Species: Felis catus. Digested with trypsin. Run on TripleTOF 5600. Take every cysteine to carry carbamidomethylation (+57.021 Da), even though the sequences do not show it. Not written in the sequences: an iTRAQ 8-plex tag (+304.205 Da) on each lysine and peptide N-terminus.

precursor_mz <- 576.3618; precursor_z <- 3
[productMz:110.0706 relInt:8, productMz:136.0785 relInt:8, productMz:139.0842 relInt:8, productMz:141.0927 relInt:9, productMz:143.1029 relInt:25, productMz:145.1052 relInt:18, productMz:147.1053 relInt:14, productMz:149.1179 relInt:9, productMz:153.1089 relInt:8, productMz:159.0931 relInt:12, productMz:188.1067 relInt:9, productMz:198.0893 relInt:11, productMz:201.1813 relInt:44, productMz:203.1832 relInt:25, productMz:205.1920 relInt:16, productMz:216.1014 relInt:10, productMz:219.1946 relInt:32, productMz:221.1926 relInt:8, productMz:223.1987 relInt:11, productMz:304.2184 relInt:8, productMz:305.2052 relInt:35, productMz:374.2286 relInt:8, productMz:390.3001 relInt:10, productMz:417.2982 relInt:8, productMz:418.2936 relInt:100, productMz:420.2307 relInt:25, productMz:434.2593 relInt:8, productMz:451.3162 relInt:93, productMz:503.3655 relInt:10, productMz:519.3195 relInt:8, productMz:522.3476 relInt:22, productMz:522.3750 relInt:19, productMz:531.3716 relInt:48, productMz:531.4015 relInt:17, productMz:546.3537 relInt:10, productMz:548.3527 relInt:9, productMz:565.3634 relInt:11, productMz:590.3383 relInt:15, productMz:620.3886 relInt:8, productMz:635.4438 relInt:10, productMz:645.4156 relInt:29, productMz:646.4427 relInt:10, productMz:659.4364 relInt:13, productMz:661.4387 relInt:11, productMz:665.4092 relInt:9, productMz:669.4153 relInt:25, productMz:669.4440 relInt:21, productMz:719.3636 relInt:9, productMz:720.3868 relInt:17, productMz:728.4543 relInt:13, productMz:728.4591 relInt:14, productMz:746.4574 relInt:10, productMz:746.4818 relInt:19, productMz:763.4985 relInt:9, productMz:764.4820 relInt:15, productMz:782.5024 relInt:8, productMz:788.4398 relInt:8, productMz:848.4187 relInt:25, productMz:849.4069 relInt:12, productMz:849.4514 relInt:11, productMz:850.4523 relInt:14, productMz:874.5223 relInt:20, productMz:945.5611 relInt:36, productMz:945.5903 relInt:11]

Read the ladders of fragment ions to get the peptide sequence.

A precursor at m/z 576.3618 with charge 3+ means a neutral mass of 1726.064 Da.

y ions, from the C-terminus, starting at water plus a proton (19.018):
y1 451.3162: +432.2984 = K(+304.21)
y2 522.3476: +71.0314 = A
y3 669.4153: +147.0677 = F
y4 782.5024: +113.0871 = L/I
Subtract the last y ion from the whole peptide (MH+): 944.57 = a gap that this step does not resolve

Reading from the N-terminal end, the b series starts at a proton (1.007):
b1 418.2936: +417.2863 = L/I with the terminal +304.21
b2 531.3716: +113.0780 = L/I
b3 645.4156: +114.0440 = N
b4 746.4818: +101.0662 = T
b5 874.5223: +128.0405 = Q
b6 945.5611: +71.0388 = A

The peptide comes out as LINTQAIFAK, calculated mass 1726.060 Da. The mass differences alone cannot distinguish L from I.

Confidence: secure
Peak labels:
390.3001 → a1
418.2936 → b1
451.3162 → y1
522.3476 → y2
531.3716 → b2
590.3383 → y8-NH3(2+)
645.4156 → b3
669.4153 → y3
728.4591 → b4-H2O
746.4818 → b4
782.5024 → y4
874.5223 → b5
945.5611 → b6